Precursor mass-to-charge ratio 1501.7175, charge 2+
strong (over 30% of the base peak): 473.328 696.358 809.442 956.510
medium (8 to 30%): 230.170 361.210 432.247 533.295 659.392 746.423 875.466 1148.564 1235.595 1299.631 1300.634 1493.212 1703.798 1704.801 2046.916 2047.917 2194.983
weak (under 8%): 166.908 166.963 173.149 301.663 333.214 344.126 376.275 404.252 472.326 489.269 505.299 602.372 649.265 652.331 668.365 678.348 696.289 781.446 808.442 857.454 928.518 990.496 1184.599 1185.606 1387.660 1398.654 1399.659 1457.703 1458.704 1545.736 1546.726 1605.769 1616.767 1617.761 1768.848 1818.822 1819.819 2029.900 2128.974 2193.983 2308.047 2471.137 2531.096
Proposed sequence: (+229.16)-MATYIFPMDSAFYSGTDESGEPK(+229.16)
P(correct): 0.99
PTMs: a TMT 6/10/11-plex tag on the N-terminus and a TMT 6/10/11-plex tag on K23 | Formula: C129[13C]8H202N26[15N]2O43S2 | Calculated mass: 3001.4131 Da | Precursor error: +2.4 ppm | Matched intensity: 90% | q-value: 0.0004 | Precursor neutral mass: 3001.420 Da | Residues the ladder does not order: P7-M8, G15-T16
Annotated peaks: 230.170 [whole tag]; 333.214 [a1]; 344.126 [int. PMD]; 361.210 [b1]; 376.275 [y1]; 404.252 [a2]; 432.247 [b2]; 473.328 [y2]; 505.299 [a3]; 533.295 [b3]; 602.372 [y3]; 649.265 [int. PMDSAF]; 659.392 [y4]; 668.365 [a4]; 678.348 [b4-H2O]; 696.358 [b4]; 746.423 [y5]; 781.446 [a5]; 809.442 [b5]; 857.454 [y6-H2O]; 875.466 [y6]; 928.518 [a6]; 956.510 [b6]; 990.496 [y7]; 1148.564 [y9]; 1184.599 [b8]; 1185.606 [b8 isotope]; 1235.595 [y10]; 1299.631 [b9]; 1300.634 [b9 isotope]; 1398.654 [y11]; 1399.659 [y11 isotope]; 1457.703 [b11]; 1458.704 [b11 isotope]; 1493.212 [precursor-NH3^2]; 1545.736 [y12]; 1616.767 [y13]; 1617.761 [y13 isotope]; 1703.798 [y14]; 1704.801 [y14 isotope]; 1818.822 [y15]; 1819.819 [y15 isotope]; 2029.900 [y17-NH3]; 2046.916 [y17]; 2047.917 [y17 isotope]; 2193.983 [y18]

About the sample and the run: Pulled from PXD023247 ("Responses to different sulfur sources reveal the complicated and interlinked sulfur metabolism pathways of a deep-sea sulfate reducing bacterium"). The sample was taken from Oceanidesulfovibrio marinus. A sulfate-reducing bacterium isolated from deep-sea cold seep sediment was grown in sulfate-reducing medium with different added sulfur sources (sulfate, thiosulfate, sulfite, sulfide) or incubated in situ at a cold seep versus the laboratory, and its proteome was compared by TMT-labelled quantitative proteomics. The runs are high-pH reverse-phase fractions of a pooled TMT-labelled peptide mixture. Sample conditions: run type: fraction series; strain: CS1; material: cells. Enzyme used for proteolysis: trypsin. Instrument: Q Exactive Plus, HCD.